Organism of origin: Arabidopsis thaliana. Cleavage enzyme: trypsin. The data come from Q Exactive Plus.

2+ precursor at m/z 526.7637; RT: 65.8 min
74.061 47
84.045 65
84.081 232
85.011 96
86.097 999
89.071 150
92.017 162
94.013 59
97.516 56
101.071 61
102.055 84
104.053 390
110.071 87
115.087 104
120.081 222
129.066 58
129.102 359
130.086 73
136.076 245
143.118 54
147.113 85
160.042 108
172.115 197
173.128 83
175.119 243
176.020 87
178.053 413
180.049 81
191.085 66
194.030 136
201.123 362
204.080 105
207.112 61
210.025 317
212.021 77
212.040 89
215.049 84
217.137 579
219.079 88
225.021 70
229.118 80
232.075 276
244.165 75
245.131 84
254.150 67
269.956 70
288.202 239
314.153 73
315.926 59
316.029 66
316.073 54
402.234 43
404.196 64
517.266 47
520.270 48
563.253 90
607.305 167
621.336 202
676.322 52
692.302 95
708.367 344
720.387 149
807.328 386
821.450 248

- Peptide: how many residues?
  Number of residues: 9.

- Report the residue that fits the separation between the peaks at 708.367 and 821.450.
  A difference of 113.083 is observed; it matches leucine or isoleucine (L/I), residue mass 113.084.

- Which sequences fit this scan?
    AC[Carbamidomethyl]ISPYSVR [0.99]

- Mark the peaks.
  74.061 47 unassigned
84.045 65 unassigned
84.081 232 unassigned
85.011 96 unassigned
86.097 999 L/I immonium
89.071 150 unassigned
92.017 162 unassigned
94.013 59 unassigned
97.516 56 unassigned
101.071 61 unassigned
102.055 84 unassigned
104.053 390 unassigned
110.071 87 unassigned
115.087 104 unassigned
120.081 222 unassigned
129.066 58 unassigned
129.102 359 unassigned
130.086 73 unassigned
136.076 245 Y immonium
143.118 54 unassigned
147.113 85 unassigned
160.042 108 unassigned
172.115 197 unassigned
173.128 83 unassigned
175.119 243 y1
176.020 87 unassigned
178.053 413 unassigned
180.049 81 unassigned
191.085 66 unassigned
194.030 136 unassigned
201.123 362 unassigned
204.080 105 a2
207.112 61 unassigned
210.025 317 unassigned
212.021 77 unassigned
212.040 89 unassigned
215.049 84 unassigned
217.137 579 unassigned
219.079 88 unassigned
225.021 70 unassigned
229.118 80 unassigned
232.075 276 b2
244.165 75 unassigned
245.131 84 unassigned
254.150 67 unassigned
269.956 70 unassigned
288.202 239 unassigned
314.153 73 unassigned
315.926 59 unassigned
316.029 66 unassigned
316.073 54 unassigned
402.234 43 unassigned
404.196 64 unassigned
517.266 47 unassigned
520.270 48 unassigned
563.253 90 unassigned
607.305 167 unassigned
621.336 202 y5
676.322 52 unassigned
692.302 95 b6
708.367 344 y6
720.387 149 unassigned
807.328 386 unassigned
821.450 248 y7

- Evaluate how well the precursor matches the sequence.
  The error is +0.7 ppm, given a calculated m/z of 526.7633.